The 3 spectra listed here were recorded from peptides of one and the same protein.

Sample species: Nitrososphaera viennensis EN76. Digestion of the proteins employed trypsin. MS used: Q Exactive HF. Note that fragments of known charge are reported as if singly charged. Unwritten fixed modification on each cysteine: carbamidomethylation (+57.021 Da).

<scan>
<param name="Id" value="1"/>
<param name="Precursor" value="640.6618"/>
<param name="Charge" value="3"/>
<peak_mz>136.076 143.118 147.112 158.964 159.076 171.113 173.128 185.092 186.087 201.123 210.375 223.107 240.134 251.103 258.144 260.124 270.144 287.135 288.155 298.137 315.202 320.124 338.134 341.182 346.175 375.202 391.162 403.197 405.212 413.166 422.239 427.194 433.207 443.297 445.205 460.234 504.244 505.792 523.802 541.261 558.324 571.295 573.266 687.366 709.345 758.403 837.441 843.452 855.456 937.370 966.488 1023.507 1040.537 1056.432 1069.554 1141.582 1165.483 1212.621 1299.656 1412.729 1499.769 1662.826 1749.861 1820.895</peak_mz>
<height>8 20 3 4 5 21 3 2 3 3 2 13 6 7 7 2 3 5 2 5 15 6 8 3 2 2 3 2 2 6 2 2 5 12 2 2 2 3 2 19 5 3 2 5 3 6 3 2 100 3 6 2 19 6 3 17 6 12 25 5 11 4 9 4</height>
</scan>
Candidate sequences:
#1 VASYSLSATGQPAEDKPAK | 99%
Peak identities: 147.112 [y1] | 315.202 [y3] | 443.297 [y4] | 558.324 [y5] | 687.366 [y6] | 758.403 [y7] | 855.456 [y8] | 1040.537 [y10] | 1141.582 [y11] | 571.295 [y11 2+] | 1212.621 [y12] | 1299.656 [y13] | 1412.729 [y14] | 1499.769 [y15] | 1662.826 [y16] | 1749.861 [y17] | 1820.895 [y18] | 171.113 [b2] | 258.144 [b3] | 201.123 [y2-NH3] | 837.441 [y8-H2O] | 966.488 [y9-NH3] | 1023.507 [y10-NH3] | 240.134 [b3-H2O] | 403.197 [b4-H2O] | 143.118 [a2] | 159.076 [AS internal] | 186.087 [GQ internal] | 223.107 [SY-CO internal] | 251.103 [SY internal] | 260.124 [SAT internal] | 270.144 [SLS-H2O internal] | 287.135 [TGQ internal] | 288.155 [SLS internal] | 298.137 [PAE internal] | 320.124 [SYS-H2O internal] | 338.134 [SYS internal] | 341.182 [DKP internal] | 413.166 [PAED internal] | 541.261 [PAEDK internal] | 136.076 [imm Y]

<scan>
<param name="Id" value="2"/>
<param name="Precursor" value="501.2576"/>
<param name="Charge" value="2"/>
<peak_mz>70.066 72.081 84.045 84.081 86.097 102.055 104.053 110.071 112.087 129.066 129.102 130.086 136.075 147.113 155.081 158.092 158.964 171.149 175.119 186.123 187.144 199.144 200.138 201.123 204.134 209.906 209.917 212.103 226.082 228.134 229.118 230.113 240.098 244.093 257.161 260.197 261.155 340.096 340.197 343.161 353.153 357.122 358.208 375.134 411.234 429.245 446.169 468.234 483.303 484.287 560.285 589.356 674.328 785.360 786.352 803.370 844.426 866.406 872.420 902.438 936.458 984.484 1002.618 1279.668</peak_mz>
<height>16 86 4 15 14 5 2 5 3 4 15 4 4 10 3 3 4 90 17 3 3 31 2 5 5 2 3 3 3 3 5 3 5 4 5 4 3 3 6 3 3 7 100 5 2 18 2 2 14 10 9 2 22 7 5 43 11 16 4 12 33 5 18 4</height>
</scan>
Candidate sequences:
#1 VVENMAPGGK | 99%
Peak identities: 147.113 [y1] | 204.134 [y2] | 261.155 [y3] | 358.208 [y4] | 429.245 [y5] | 560.285 [y6] | 674.328 [y7] | 803.370 [y8] | 902.438 [y9] | 199.144 [b2] | 129.102 [y1-H2O] | 130.086 [y1-NH3] | 186.123 [y2-H2O] | 340.197 [y4-H2O] | 785.360 [y8-H2O] | 786.352 [y8-NH3] | 171.149 [a2] | 155.081 [PG internal] | 201.123 [VE-CO internal] | 212.103 [PGG internal] | 226.082 [EN-H2O internal] | 229.118 [VE internal] | 244.093 [EN internal] | 343.161 [VEN internal] | 357.122 [ENM-H2O internal] | 375.134 [ENM internal] | 446.169 [ENMA internal] | 70.066 [imm P] | 72.081 [imm V] | 84.045 [imm E-H2O] | 84.081 [imm K-NH3] | 102.055 [imm E] | 104.053 [imm M]

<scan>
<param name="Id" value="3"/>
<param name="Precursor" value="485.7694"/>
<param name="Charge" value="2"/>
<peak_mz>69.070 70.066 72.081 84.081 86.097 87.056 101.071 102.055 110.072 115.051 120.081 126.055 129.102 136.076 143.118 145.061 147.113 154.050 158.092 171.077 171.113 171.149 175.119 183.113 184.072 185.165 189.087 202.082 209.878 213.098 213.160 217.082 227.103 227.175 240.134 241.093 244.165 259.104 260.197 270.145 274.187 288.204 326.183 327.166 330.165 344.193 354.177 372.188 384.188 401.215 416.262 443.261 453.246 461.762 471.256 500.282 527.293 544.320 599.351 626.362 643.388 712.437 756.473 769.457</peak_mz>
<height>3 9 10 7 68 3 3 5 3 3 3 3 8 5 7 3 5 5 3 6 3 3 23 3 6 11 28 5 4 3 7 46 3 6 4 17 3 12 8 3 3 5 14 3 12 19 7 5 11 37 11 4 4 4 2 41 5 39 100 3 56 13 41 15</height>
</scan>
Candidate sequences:
#1 GGSGIVVPER | 99%
Peak identities: 175.119 [y1] | 401.215 [y3] | 500.282 [y4] | 599.351 [y5] | 712.437 [y6] | 769.457 [y7] | 115.051 [b2] | 202.082 [b3] | 259.104 [b4] | 372.188 [b5] | 471.256 [b6] | 158.092 [y1-NH3] | 384.188 [y3-NH3] | 184.072 [b3-H2O] | 241.093 [b4-H2O] | 354.177 [b5-H2O] | 453.246 [b6-H2O] | 87.056 [a2] | 344.193 [a5] | 443.261 [a6] | 143.118 [GI-CO internal] | 145.061 [GS internal] | 171.113 [GI internal] | 185.165 [IV-CO internal] | 213.160 [IV internal] | 227.103 [PE internal] | 70.066 [imm P] | 72.081 [imm V] | 86.097 [imm L/I] | 102.055 [imm E]

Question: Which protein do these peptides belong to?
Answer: Uncharacterized protein (NVIE_000620, A0A060HFU0).

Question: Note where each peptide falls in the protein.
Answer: VASYSLSATGQPAEDKPAK (119-137), VVENMAPGGK (197-206), GGSGIVVPER (207-216).

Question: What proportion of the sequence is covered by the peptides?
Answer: 39 of 446 residues (9%).